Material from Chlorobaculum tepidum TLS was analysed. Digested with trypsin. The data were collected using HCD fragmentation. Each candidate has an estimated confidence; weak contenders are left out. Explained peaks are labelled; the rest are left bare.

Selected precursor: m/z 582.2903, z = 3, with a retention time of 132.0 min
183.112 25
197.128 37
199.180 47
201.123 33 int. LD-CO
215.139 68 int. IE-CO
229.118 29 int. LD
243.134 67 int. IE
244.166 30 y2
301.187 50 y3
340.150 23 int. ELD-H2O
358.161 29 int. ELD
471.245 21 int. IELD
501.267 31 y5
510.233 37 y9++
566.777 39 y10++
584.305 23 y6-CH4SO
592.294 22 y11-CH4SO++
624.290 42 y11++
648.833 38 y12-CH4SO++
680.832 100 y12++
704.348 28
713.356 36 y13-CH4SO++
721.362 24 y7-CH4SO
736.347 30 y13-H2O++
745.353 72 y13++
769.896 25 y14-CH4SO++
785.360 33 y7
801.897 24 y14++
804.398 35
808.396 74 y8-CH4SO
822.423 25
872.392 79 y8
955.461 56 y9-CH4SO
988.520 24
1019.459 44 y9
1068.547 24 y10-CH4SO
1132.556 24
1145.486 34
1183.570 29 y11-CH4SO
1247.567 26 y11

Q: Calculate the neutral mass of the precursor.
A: In daltons, 1743.849, from (m/z − 1.00728) × 3.

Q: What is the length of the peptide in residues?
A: A total of 16 residues.

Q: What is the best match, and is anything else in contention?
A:
1. AAIELDLFSHM[+15.9949]AEGPK | 0.99

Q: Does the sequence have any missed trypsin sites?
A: No site was missed.